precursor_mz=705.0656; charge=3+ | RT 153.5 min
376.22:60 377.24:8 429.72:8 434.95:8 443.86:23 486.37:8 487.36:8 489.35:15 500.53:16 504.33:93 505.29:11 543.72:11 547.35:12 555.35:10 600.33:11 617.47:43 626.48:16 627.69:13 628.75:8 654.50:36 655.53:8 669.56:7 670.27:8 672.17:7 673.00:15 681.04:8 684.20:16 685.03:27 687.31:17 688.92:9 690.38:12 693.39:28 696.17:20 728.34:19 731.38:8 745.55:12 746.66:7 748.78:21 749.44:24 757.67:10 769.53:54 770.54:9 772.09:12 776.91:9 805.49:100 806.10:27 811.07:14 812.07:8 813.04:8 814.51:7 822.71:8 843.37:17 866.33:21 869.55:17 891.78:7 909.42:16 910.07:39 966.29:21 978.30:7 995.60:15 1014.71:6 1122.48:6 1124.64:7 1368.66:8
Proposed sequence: [+229.1629]-LLVVDPET[+27.9949]DEQLQK[+229.1629] (probable)
Chemical formula: C88[13C]8H159N19[15N]2O31
Monoisotopic mass: 2112.1720 Da
Bonds covered: 9 of 13
Protein: Na(+)/H(+) exchange regulatory cofactor NHE-RF1 (NHERF1, O14745)
Fragment assignments: 376.22: y1 | 377.24: y1 isotope | 486.37: y2-H2O | 487.36: y2-NH3 | 489.35: b7-H2O++ | 504.33: y2 | 505.29: y2 isotope | 555.35: b3 | 617.47: y3 | 626.48: a4 | 654.50: b4 | 655.53: b4 isotope | 673.00: y9++ | 685.03: b10++ | 745.55: y4 | 746.66: y4 isotope | 748.78: b11++ | 769.53: b5 | 770.54: b5 isotope | 805.49: b12++ | 869.55: b13++ | 995.60: b7 | 1124.64: b8 | 1368.66: b10

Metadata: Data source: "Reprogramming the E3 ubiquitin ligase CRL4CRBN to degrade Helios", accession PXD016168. The sample under study is from Homo sapiens. Conditions of this sample: run type: fraction series; strain: Jurkat; material: cells; health: T-cell acute lymphoblastic leukemia cell line; time: 4 hours; tmt channels: vehicle (DMSO) x3, ALV1 1 µM, ALV2 1 µM; fraction: 2. Digestion protease: trypsin. The spectra come from Orbitrap Fusion Lumos, and fragmentation was by CID. The fragment scans are low resolution (about ±0.5 m/z).